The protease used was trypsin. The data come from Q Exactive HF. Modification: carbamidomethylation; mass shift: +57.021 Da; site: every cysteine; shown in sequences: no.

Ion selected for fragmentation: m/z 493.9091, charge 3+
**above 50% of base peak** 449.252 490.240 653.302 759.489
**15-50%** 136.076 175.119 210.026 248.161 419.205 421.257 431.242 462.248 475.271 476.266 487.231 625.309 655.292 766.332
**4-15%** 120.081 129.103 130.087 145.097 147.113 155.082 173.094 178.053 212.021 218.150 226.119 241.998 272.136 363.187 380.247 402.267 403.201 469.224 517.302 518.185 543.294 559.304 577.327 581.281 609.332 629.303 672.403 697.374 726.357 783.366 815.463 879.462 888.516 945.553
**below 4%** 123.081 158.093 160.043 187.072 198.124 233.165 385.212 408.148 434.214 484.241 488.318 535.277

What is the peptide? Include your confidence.
1) KWDGPLQYEDTK 0.99

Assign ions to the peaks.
{"y1": 147.113, "y2": 248.161, "y3": 363.187, "y5": 655.292, "y6": 783.366, "b2²⁺": 158.093, "b4": 487.231, "b6": 697.374, "y1-H2O": 129.103, "y1-NH3": 130.087, "y3-H2O²⁺": 173.094, "y6-NH3": 766.332, "b4-H2O": 469.224, "imm Y": 136.076}